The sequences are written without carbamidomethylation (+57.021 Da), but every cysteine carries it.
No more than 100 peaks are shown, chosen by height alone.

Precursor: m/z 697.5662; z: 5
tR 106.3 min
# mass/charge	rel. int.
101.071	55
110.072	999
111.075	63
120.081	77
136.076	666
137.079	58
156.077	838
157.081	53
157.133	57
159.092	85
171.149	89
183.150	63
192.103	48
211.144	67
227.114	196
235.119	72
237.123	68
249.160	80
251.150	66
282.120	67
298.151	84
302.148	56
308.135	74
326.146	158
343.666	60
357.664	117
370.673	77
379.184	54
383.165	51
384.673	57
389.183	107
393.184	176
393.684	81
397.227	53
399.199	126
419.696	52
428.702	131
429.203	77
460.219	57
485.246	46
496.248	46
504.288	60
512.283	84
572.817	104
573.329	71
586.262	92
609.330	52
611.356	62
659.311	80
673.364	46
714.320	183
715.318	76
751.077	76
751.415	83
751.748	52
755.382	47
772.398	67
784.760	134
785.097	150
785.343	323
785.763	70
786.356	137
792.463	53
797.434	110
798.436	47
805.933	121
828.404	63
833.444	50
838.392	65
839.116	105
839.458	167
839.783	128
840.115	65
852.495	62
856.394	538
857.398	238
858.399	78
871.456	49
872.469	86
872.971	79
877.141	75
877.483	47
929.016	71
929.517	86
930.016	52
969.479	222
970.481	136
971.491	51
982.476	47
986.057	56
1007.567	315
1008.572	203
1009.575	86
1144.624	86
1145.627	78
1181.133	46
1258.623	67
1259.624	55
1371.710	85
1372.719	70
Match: TSHPYQAALYTSGHLLCGGVLIHPLWVLTAAH (99%)
Modifications: only the fixed ones
Calculated monoisotopic mass: 3482.7922 Da
Share of listed intensity explained: 77%
Protein: Kallikrein-6 (KLK6, Q92876)
Protein's organism: Homo sapiens
Precursor neutral mass: 3482.795 Da
Fragment ions:
156.08  y1
227.11  y2
298.15  y3
399.20  y4
512.28  y5
611.36  y6
797.43  y7
1007.57  y9
504.29  y9++
1144.62  y10
572.82  y10++
792.46  y15++
872.47  y16++
929.02  y17++
751.08  y21+++
784.76  y22+++
839.12  y23+++
326.15  b3
586.26  b5
714.32  b6
357.66  b6++
393.18  b7++
856.39  b8
428.70  b8++
969.48  b9
485.25  b9++
308.14  b3-H2O
384.67  b7-NH3++
838.39  b8-H2O
419.70  b8-H2O++
828.40  a8
183.15  internal-PL-CO
211.14  internal-PL
235.12  internal-HP
251.15  internal-HL
282.12  internal-SGH
383.17  internal-TSGH
389.18  internal-PYQ
460.22  internal-PYQA
101.07  imm Q
110.07  imm H
136.08  imm Y
159.09  imm W
111.08  imm H isotope
137.08  imm Y isotope
157.08  y1 isotope
393.68  b7++ isotope
429.20  b8++ isotope
715.32  b6 isotope
751.42  y21+++ isotope
751.75  y21+++ 2nd isotope
785.10  y22+++ isotope
798.44  y7 isotope
839.46  y23+++ isotope
857.40  b8 isotope
858.40  b8 2nd isotope
872.97  y16++ isotope
929.52  y17++ isotope
930.02  y17++ 2nd isotope
970.48  b9 isotope
971.49  b9 2nd isotope
1008.57  y9 isotope
1009.58  y9 2nd isotope
1145.63  y10 isotope

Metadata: Taxonomy: Homo sapiens. Sample conditions: material: cerebrospinal fluid; method: label-free nanoLC-MS/MS, Q Exactive DDA Top12. The data were collected using HCD fragmentation.